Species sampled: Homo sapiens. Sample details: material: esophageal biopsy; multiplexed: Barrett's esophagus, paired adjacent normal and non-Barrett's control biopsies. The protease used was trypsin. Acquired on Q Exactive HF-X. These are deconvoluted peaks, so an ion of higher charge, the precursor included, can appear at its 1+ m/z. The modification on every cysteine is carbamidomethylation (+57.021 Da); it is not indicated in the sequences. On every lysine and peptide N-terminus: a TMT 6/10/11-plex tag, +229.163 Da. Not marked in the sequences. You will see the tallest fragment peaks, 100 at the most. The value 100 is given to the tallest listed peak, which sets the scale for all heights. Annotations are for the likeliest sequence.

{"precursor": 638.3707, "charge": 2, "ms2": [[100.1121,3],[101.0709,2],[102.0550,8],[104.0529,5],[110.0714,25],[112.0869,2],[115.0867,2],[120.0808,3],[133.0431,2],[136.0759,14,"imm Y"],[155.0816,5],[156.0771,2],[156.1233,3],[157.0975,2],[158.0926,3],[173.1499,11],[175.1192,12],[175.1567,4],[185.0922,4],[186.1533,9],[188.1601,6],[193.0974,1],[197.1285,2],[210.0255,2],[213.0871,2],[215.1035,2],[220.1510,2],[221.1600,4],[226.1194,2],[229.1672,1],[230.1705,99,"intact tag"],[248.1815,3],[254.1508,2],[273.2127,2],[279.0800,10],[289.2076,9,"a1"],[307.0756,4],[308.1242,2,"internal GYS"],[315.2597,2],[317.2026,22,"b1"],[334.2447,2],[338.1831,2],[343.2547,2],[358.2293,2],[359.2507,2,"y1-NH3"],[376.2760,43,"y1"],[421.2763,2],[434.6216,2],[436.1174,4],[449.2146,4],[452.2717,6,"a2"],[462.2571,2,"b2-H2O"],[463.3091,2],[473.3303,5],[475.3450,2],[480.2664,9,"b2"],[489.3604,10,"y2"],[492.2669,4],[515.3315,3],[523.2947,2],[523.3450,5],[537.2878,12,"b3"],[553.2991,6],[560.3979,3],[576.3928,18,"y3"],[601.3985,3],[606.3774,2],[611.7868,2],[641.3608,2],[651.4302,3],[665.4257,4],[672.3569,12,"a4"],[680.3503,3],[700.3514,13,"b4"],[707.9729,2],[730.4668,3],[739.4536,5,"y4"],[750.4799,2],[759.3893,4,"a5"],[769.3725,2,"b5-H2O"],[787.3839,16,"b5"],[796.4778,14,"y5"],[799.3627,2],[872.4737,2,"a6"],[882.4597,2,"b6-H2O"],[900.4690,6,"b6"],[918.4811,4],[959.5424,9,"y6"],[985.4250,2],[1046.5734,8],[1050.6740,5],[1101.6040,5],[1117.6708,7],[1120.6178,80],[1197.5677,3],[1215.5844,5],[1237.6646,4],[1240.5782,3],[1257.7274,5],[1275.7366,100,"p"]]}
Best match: SYGYSLK
Confidence: 0.99
Mods: only the fixed ones
Theoretical neutral mass: 1274.7276 Da
Bonds covered: 6 of 6
Residues the ladder does not order: none